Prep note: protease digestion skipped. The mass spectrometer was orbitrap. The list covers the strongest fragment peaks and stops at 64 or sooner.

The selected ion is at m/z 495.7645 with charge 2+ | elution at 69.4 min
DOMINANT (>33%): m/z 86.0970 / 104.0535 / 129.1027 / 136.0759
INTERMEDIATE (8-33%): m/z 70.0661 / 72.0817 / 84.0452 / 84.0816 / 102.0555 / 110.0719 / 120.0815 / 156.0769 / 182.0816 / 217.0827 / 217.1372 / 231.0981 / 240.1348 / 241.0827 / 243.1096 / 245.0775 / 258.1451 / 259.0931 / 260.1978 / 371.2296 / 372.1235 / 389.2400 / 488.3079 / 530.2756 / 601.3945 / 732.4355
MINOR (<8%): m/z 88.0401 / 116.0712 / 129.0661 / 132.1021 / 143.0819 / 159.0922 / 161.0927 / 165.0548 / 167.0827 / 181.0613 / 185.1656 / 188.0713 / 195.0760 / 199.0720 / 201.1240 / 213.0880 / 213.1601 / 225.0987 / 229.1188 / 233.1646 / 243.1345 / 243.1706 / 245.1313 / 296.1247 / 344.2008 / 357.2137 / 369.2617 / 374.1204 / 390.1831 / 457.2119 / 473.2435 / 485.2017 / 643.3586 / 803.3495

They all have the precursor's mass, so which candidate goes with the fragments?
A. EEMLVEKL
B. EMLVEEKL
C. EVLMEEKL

A. The b and y ion matches total 7 for A, 4 for B and 5 for C.

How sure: 99%
Fragment matches: 72.08 (imm(V)), 84.05 (imm(E-H2O)), 84.08 (imm(K-NH3)), 86.10 (imm(L/I)), 102.06 (a1), 104.05 (imm(M)), 132.10 (y1), 185.17 (internal LV-CO), 201.12 (internal VE-CO), 213.16 (internal LV), 217.14 (internal ML-CO), 229.12 (internal VE), 231.10 (a2), 240.13 (internal EK-H2O), 241.08 (b2-H2O), 243.17 (y2-NH3), 245.13 (internal ML), 258.15 (internal EK), 259.09 (b2), 260.20 (y2), 344.20 (internal MLV), 357.21 (internal VEK), 371.23 (y3-H2O), 372.12 (b3-H2O), 389.24 (y3), 473.24 (internal EMLV), 488.31 (y4), 601.39 (y5), 732.44 (y6)